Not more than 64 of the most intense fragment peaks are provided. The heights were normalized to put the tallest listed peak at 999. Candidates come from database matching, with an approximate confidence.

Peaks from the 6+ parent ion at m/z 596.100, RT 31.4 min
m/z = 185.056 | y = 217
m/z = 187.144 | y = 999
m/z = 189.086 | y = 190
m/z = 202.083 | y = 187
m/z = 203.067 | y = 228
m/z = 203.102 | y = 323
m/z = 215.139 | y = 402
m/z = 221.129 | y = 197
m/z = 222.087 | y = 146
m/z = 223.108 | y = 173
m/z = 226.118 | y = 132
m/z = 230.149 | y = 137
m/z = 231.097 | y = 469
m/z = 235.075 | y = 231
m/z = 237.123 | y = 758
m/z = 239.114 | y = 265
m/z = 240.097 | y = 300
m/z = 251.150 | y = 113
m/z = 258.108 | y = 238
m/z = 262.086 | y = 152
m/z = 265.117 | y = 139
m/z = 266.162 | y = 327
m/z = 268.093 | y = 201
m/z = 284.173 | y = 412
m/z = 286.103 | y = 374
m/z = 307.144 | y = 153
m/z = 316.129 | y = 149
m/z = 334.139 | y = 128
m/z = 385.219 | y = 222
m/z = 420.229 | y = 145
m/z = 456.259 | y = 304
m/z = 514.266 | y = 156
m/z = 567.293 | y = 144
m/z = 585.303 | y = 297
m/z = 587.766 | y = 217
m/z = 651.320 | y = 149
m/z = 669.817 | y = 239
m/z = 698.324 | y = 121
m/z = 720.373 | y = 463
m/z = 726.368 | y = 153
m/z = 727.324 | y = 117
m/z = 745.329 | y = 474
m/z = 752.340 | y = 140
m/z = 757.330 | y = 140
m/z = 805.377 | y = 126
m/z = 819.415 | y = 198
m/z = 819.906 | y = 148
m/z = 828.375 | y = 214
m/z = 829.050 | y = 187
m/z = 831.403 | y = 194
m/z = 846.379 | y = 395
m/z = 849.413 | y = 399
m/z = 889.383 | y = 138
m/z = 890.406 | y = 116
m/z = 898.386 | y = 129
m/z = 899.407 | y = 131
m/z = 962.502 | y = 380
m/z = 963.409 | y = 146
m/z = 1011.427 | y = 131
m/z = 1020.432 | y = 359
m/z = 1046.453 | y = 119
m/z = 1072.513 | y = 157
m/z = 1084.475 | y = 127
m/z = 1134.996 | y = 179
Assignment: DSTYSM(ox)SSTLTLTKDEYERHNSYTC(cam)EATHK
Reliability: 90%
Bond coverage: 13 of 29
Measured neutral mass: 3570.556 Da
Assigned peaks: y6 at 745.329 | y2 at 284.173 | y7 at 846.379 | b3-H2O at 286.103 | y16²⁺ at 1020.432 | y2-H2O at 266.162 | y4 at 456.259 | y5 at 585.303 | b2 at 203.067 | y3 at 385.219 | b2-H2O at 185.056 | y20³⁺ at 828.375 | y18²⁺ at 1134.996 | y5-H2O at 567.293 | y12²⁺ at 752.340 | y14-H2O²⁺ at 889.383 | y16-H2O²⁺ at 1011.427 | y14²⁺ at 898.386 | y17²⁺ at 1084.475 | y6-H2O at 727.324

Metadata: Proteolysis was carried out with trypsin. Spectra were recorded on Q Exactive using HCD fragmentation.